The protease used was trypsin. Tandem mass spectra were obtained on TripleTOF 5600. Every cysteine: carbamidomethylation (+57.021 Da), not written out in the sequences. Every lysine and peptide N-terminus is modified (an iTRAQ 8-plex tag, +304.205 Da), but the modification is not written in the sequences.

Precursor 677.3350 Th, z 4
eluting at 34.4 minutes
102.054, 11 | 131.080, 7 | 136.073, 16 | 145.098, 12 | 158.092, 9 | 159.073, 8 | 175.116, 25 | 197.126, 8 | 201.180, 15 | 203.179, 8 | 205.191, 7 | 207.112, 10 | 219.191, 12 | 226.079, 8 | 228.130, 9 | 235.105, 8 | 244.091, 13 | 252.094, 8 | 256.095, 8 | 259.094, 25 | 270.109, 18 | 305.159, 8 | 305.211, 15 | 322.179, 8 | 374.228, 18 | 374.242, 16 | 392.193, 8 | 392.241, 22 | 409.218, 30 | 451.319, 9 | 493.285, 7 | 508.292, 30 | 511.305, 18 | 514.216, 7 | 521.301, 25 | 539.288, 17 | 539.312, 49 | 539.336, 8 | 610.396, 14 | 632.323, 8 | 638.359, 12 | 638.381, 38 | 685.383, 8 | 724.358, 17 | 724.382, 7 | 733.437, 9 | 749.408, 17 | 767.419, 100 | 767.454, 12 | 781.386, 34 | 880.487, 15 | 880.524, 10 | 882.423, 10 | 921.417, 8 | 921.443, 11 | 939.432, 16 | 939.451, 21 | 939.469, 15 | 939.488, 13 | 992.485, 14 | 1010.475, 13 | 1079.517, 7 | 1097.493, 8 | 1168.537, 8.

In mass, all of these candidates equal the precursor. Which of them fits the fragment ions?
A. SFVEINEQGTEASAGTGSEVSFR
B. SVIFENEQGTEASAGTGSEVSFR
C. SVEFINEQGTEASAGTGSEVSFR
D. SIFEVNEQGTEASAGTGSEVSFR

A fits best. How many b and y ions does each candidate match? 14 for A, 11 for B, 12 for C and 11 for D.

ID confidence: 0.99
Peaks accounted for:
* 767.419 = b4
* 539.312 = b2
* 638.381 = b3
* 781.386 = y7
* 409.218 = y3
* 508.292 = y4
* 175.116 = y1
* 521.301 = b2-H2O
* 392.241 = b1
* 939.451 = y9
* 724.358 = y6
* 749.408 = b4-H2O
* 305.211 = whole tag
* 610.396 = a3
* 992.485 = y10-H2O
* 244.091 = int(NE)
* 1010.475 = y10
* 102.054 = immonium E
* 921.443 = y9-H2O
* 882.423 = y8
* 880.524 = b5
* 207.112 = int(SF-CO)
* 158.092 = y1-NH3
* 392.193 = y3-NH3
* 226.079 = int(NE-H2O)
* 235.105 = int(SF)
* 1168.537 = y12
* 305.159 = y2-NH3
* 1079.517 = y11-H2O